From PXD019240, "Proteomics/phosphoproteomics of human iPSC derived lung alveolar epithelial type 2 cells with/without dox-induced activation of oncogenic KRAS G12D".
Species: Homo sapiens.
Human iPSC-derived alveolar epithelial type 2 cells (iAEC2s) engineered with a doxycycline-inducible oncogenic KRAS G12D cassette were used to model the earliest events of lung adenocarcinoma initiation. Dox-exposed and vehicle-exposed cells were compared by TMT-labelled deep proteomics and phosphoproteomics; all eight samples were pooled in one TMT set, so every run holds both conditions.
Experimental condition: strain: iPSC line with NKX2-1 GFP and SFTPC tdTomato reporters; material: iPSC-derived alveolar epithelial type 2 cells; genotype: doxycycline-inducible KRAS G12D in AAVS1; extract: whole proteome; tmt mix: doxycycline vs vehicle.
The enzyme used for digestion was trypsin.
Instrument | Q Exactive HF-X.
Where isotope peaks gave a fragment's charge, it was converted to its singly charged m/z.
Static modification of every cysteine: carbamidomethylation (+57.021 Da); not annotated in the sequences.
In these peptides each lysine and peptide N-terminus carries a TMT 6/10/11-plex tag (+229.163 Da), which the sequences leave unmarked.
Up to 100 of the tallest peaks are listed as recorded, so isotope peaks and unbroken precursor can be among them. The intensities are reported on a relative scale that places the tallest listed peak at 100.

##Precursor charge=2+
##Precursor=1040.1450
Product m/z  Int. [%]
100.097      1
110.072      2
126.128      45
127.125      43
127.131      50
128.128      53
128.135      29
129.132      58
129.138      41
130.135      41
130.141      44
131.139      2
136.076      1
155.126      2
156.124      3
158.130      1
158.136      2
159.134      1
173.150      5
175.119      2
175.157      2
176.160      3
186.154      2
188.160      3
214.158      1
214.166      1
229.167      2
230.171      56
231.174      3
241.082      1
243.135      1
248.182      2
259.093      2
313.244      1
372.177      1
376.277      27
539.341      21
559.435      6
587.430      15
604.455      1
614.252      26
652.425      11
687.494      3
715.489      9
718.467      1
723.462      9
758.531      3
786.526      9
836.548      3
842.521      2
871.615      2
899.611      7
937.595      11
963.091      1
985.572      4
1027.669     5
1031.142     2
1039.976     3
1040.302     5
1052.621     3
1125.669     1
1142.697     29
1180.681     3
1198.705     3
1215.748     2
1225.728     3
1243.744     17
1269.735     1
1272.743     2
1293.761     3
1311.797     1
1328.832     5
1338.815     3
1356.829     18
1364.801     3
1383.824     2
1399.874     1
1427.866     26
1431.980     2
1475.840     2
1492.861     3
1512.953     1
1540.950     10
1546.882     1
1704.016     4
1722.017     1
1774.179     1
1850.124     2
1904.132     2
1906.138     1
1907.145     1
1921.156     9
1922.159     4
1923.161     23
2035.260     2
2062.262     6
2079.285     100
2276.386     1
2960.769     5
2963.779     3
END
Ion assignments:
| m/z | ion |
|---|---|
| 376.277 | y1 +K |
| 539.341 | y2 +Y |
| 652.425 | y3 +L |
| 723.462 | y4 +A |
| 836.548 | y5 +L |
| 937.595 | y6 +T |
| 1052.621 | y7 +D |
| 1180.681 | y8 +Q |
| 1293.761 | y9 +L |
| 1364.801 | y10 +A |
| 1492.861 | y11 +Q |
| 587.430 | b1 +K |
| 715.489 | b2 +Q |
| 786.526 | b3 +A |
| 899.611 | b4 +L |
| 1027.669 | b5 +Q |
| 1142.697 | b6 +D |
| 1243.744 | b7 +T |
| 1356.829 | b8 +L |
| 1427.866 | b9 +A |
| 1540.950 | b10 +L |
| 1704.016 | b11 +Y |
| 1475.840 | y11-NH3 |
| 1125.669 | b6-NH3 |
| 1225.728 | b7-H2O |
| 1338.815 | b8-H2O |
| 559.435 | a1 |
| 687.494 | a2 |
| 758.531 | a3 |
| 871.615 | a4 |
| 1215.748 | a7 |
| 1328.832 | a8 |
| 1399.874 | a9 |
| 1512.953 | a10 |
| 1031.142 | p-H2O^2 |
| 2079.285 | p |
| 136.076 | Imm-Y |
| 230.171 | whole tag |
| 126.128 | reporter ion |
| 127.125 | reporter ion |
| 127.131 | reporter ion |
| 128.128 | reporter ion |
| 128.135 | reporter ion |
| 129.132 | reporter ion |
| 129.138 | reporter ion |
| 130.135 | reporter ion |
| 130.141 | reporter ion |
| 131.139 | reporter ion |
| 231.174 | whole tag iso1 |
ID: KQALQDTLALYK, probability 99%
PTMs: only the fixed ones | Molecular formula: C87[13C]12H166N19[15N]3O25 | Calculated mass: 2078.2708 Da | Precursor error: +2.2 ppm | Bond coverage: 11 of 11 | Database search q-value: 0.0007 | Taxon: Homo sapiens | Precursor neutral mass: 2078.275 Da | Order not shown by the fragments: none